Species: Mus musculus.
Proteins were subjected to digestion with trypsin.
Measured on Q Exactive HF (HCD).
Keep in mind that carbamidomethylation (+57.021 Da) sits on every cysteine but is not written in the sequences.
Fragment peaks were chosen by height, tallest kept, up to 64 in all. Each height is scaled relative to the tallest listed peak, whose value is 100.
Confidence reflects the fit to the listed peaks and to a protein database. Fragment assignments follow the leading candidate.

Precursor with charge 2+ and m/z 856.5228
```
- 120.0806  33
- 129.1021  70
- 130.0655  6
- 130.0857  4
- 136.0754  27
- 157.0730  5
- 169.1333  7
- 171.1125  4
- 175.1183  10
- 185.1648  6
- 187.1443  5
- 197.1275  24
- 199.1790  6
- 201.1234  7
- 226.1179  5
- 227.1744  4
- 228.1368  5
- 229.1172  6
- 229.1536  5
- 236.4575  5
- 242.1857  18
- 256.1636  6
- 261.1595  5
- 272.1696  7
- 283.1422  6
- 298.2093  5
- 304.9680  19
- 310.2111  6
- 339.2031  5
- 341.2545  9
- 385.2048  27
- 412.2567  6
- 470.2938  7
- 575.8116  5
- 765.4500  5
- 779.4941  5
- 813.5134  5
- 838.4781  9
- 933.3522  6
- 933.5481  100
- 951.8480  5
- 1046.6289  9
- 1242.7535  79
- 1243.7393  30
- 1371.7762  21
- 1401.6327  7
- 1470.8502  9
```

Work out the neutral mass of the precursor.
It comes to 1711.031 Da, via (m/z − 1.00728) × 2.

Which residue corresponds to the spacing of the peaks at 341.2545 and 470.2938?
That is a gap of 129.0393, so it matches glutamate (E) (residue mass 129.0426).

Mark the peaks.
int(PV-CO): 169.1333
y1: 175.1183
int(PV): 197.1275
int(VE-CO): 201.1234
int(VE): 229.1172
b2: 242.1857
y2: 272.1696
int(PVI): 310.2111
b3: 341.2545
b4: 470.2938
y7: 765.4500
b7: 779.4941
y9: 933.5481
y10: 1046.6289
y12: 1242.7535
y13: 1371.7762
y14: 1470.8502

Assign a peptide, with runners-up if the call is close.
#1 IKVEPVIPAPSPVIPR (confident)

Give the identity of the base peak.
m/z 933.5481 represents y9, namely the last 9 residues (PAPSPVIPR), charge 1+.

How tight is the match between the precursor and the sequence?
Error -5.0 ppm vs. calculated m/z 856.5271.

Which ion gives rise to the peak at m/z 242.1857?
The peak at m/z 242.1857 is b2: the first 2 residues (IK), charge 1+.